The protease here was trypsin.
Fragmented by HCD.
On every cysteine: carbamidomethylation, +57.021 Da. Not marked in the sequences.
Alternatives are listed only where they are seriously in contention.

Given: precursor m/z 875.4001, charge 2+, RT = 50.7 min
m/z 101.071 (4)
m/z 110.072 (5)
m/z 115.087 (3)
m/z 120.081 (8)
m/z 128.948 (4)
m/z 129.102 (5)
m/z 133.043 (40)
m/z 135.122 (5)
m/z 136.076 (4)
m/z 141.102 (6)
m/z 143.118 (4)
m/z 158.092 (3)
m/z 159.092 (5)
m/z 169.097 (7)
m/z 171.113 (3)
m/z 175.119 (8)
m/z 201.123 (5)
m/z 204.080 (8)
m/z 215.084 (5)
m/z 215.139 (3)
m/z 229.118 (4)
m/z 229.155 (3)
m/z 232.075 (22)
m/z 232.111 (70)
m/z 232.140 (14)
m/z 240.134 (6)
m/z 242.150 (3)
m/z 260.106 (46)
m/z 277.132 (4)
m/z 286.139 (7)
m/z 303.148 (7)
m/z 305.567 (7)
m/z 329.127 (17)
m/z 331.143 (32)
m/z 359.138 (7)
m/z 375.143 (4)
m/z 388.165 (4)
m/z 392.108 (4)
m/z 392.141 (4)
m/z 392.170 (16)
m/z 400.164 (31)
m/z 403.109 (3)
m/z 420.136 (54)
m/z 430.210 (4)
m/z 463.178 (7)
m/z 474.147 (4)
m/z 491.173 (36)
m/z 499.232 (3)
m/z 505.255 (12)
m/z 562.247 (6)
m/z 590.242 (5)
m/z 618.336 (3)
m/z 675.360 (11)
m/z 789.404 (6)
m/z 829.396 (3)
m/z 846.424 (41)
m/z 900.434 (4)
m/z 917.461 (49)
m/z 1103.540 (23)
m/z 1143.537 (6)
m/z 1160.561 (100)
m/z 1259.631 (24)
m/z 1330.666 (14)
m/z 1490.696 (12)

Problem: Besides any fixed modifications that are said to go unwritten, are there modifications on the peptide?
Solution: No, none.

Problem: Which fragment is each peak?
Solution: 175.119 = y1 +R; 232.140 = y2 +G; 392.170 = y3 +C; 505.255 = y4 +L; 618.336 = y5 +L; 675.360 = y6 +G; 789.404 = y7 +N; 846.424 = y8 +G; 917.461 = y9 +A; 1103.540 = y10 +W; 1160.561 = y11 +G; 1259.631 = y12 +V; 1330.666 = y13 +A; 1490.696 = y14 +C; 260.106 = b2 +CV; 420.136 = b3 +C; 491.173 = b4 +A; 590.242 = b5 +V; 158.092 = y1-NH3; 375.143 = y3-NH3; 829.396 = y8-NH3; 900.434 = y9-NH3; 1143.537 = y11-NH3; 133.043 = a1; 232.111 = a2; 392.141 = a3; 463.178 = a4; 562.247 = a5; 143.118 = AV-CO internal; 171.113 = AV internal; 204.080 = CA-CO internal; 232.075 = CA internal; 331.143 = VCA internal; 388.165 = CAVG internal; 430.210 = VCAV internal; 159.092 = Imm-W

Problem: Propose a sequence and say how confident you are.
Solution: CVCAVGWAGNGLLCGR
How sure: 99%

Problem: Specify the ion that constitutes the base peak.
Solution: The peak at m/z 1160.561 comes from y11, that is, the last 11 residues (GWAGNGLLCGR), charge 1+.

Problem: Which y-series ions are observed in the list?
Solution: y1, y2, y3, y4, y5, y6, y7, y8, y9, y10, y11, y12, y13 and y14.

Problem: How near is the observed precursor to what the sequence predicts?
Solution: The m/z should be 875.4027 in theory, so the error is -3.0 ppm.

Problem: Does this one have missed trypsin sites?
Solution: The peptide contains none.